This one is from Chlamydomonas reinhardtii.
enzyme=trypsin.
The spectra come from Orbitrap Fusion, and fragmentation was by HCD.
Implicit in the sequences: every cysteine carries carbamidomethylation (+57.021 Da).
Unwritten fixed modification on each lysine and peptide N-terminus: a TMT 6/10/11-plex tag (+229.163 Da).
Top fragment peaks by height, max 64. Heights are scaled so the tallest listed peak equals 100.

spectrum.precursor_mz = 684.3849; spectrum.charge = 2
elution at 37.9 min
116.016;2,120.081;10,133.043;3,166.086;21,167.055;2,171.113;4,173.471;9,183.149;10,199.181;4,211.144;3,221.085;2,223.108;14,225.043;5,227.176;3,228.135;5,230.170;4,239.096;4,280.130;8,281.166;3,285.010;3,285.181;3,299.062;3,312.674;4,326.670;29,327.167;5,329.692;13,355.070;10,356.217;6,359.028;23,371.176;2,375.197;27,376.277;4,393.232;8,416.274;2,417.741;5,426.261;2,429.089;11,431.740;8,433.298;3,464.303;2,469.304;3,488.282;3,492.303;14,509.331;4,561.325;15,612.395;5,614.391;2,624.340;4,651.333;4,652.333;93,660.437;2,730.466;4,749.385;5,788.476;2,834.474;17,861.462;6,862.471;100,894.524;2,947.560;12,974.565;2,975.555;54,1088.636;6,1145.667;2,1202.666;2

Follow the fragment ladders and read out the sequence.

Since the precursor at m/z 684.3849 has charge 2+, its neutral mass is 1366.755 Da.

The y ladder begins at 19.018 (water plus a proton) and is read from the C-terminus:
y1 166.086: +147.068 = F
y2 223.108: +57.022 = G
y3 280.130: +57.022 = G
The last y ion falls 1087.63 short of MH+, which corresponds to an unread stretch

b ladder as read from the N-terminus, with a proton (1.007) as the base:
b1 393.232: +392.225 = Y with the terminal +229.16
b2 492.303: +99.071 = V
b3 652.333: +160.030 = C(+57.02)
b4 749.385: +97.052 = P
b5 862.471: +113.086 = L/I
b6 975.555: +113.084 = L/I
b7 1088.636: +113.081 = L/I
b8 1145.667: +57.031 = G
Subtracting water and the last b ion from MH+: 204.08 = a gap (could be F + G, in either order)

The matching peptide is YVCPLLLGGF; 1366.752 Da is its calculated mass. The steps do not tell L from I, so the letters chosen there are not shown by the ladders.

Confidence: 99%
Ions assigned: 120.081 is imm F, 133.043 is imm C(cam), 166.086 is y1, 171.113 is internal LG, 183.149 is internal PL-CO, 199.181 is internal LL-CO, 211.144 is internal PL, 223.108 is y2, 227.176 is internal LL, 228.135 is internal LGG, 230.170 is cleaved tag, 280.130 is y3, 371.176 is internal CPL, 393.232 is b1, 464.303 is a2, 492.303 is b2, 624.340 is a3, 652.333 is b3, 749.385 is b4, 834.474 is a5, 862.471 is b5, 947.560 is a6, 975.555 is b6, 1088.636 is b7, 1145.667 is b8